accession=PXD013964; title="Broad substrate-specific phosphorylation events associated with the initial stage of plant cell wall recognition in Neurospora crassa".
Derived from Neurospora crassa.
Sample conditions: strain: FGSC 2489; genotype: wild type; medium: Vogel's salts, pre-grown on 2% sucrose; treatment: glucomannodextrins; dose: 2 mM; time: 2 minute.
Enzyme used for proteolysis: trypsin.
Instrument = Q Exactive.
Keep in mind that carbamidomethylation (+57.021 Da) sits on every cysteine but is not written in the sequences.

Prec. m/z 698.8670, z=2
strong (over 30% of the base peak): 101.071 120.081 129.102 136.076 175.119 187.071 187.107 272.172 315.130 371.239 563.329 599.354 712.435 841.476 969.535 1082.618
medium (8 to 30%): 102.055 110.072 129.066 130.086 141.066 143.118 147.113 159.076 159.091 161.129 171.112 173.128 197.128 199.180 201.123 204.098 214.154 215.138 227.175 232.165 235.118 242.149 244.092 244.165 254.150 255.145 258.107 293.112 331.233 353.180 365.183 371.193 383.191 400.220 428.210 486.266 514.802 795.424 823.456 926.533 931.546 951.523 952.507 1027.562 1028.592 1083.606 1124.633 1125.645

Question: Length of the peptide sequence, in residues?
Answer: Number of residues: 12.

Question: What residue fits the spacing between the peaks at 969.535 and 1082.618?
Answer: A residue mass of 113.084, that of leucine or isoleucine (L/I), matches the observed gap of 113.083.

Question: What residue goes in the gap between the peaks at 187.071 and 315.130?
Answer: The residue matching the gap of 128.059 is glutamine (Q), residue mass 128.059.

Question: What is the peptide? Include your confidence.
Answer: ADQIQEILDVPR (confidence 0.90)

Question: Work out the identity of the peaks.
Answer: 175.119 y1 +R; 272.172 y2 +P; 371.239 y3 +V; 486.266 y4 +D; 599.354 y5 +L; 712.435 y6 +I; 841.476 y7 +E; 969.535 y8 +Q; 1082.618 y9 +I; 187.071 b2 +AD; 315.130 b3 +Q; 428.210 b4 +I; 255.145 y2-NH3; 951.523 y8-H2O; 952.507 y8-NH3; 159.076 a2; 400.220 a4; 197.128 internal-VP; 199.180 internal-IL-CO; 214.154 internal-QI-CO; 227.175 internal-IL; 242.149 internal-QI; 244.092 internal-DQ; 258.107 internal-QE; 353.180 internal-IQE-H2O; 371.193 internal-IQE; 101.071 immonium Q; 102.055 immonium E

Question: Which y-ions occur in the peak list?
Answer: y1, y2, y3, y4, y5, y6, y7, y8 and y9.

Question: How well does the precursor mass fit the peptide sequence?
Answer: m/z calculated: 698.8752. Resulting error: -11.7 ppm.